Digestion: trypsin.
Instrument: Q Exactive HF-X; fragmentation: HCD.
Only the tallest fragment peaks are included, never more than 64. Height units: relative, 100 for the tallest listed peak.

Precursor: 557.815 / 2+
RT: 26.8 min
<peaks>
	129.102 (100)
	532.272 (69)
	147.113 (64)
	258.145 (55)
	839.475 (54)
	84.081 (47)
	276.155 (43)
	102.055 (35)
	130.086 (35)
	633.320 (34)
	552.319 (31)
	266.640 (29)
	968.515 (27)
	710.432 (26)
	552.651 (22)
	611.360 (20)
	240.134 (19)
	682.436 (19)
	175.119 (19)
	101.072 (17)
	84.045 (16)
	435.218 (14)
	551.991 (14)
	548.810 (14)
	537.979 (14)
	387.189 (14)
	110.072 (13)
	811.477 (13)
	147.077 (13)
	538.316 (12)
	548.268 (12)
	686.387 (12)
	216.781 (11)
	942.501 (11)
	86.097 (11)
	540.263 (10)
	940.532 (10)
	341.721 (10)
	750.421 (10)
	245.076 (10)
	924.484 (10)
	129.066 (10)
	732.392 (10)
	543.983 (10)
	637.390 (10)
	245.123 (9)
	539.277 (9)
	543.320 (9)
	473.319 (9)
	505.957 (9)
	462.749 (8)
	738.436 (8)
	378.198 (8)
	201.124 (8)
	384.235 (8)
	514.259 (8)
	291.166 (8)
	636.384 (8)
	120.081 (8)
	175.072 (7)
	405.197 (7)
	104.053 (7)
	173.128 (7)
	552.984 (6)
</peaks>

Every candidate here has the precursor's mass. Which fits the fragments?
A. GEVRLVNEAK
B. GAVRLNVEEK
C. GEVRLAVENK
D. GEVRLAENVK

Candidate B: GAVRLNVEEK. b and y ion matches: 2 for A, 9 for B, 2 for C and 2 for D.

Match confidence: 99%
Fragment ions:
ion	m/z
immonium E-H2O	84.045
immonium K-NH3	84.081
immonium L/I	86.097
a2	101.072
immonium E	102.055
b2	129.066
y1-H2O	129.102
y1-NH3	130.086
y1	147.113
y2-H2O	258.145
y2	276.155
b4	384.235
y3-H2O	387.189
y3	405.197
parent-H2O++	548.810
b6	611.360
a7	682.436
b7	710.432
a8	811.477
b8	839.475
b9	968.515
Likely also present: SSQVRPVSTVTPGSSGK, 3+, precursor 558.63. Ions: b2 175.072, y3 291.166, y4 378.198, y5 435.218, y6 532.272, y7 633.320, y8 732.392, b9 942.501